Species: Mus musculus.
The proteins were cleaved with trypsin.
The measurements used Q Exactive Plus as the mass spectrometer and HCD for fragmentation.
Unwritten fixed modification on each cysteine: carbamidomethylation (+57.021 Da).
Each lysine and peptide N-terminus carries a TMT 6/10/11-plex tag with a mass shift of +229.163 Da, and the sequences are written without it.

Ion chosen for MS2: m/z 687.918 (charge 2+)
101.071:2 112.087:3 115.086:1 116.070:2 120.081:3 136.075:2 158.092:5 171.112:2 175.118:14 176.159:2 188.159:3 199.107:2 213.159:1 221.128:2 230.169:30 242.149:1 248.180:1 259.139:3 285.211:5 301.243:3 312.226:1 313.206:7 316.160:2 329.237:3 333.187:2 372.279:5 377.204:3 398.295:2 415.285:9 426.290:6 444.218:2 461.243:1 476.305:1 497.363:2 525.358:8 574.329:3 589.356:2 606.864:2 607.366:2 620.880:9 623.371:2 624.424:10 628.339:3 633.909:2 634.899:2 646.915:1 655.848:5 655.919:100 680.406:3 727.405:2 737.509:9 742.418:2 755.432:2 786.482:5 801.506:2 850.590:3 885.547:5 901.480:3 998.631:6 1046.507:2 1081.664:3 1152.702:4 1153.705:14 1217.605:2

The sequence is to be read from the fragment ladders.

At charge 2+, a precursor m/z of 687.918 gives a neutral mass of 1373.821 Da.

y series (read from the C-terminus; start 19.018, water plus a proton):
y1 175.118: +156.100 = R
y3 333.187: +158.069 = a mass that would fit A + S, or G + T
y4 461.243: +128.056 = Q
y5 574.329: +113.086 = L/I
y7 786.482: +212.153 = a mass that would fit L/I + V
y8 885.547: +99.065 = V
y9 998.631: +113.084 = L/I
Interval from the last y ion to the full peptide (MH+): 376.20 = M(+15.99) with the terminal +229.16

b ions: N-terminus first, starting mass one proton (1.007):
b1 377.204: +376.197 = M(+15.99) with the terminal +229.16
b3 589.356: +212.152 = a mass that would fit L/I + V
b5 801.506: +212.150 = a mass that would fit L/I + V

Sequence with mass gaps: M[+15.9949]LV<212.150>LQ<158.069>R. Mass does not tell L from I, so L stands for either.

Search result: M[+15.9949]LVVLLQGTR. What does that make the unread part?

212.150 = VL (calculated 212.152)
158.069 = GT (calculated 158.069)
Calculated mass 1373.827 Da; observed 1373.821 Da.

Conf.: 0.99
Explained peaks: 175.118 -> y1 | 333.187 -> y3 | 461.243 -> y4 | 574.329 -> y5 | 786.482 -> y7 | 885.547 -> y8 | 998.631 -> y9 | 377.204 -> b1 | 589.356 -> b3 | 801.506 -> b5 | 158.092 -> y1-NH3 | 259.139 -> y2-NH3 | 316.160 -> y3-NH3 | 444.218 -> y4-NH3 | 426.290 -> b2-CH4SO | 525.358 -> b3-CH4SO | 624.424 -> b4-CH4SO | 737.509 -> b5-CH4SO | 850.590 -> b6-CH4SO | 1081.664 -> b8-H2O | 655.919 -> p-CH4SO++ | 101.071 -> Imm-Q | 112.087 -> Imm-R-NH3 | 230.169 -> tag ion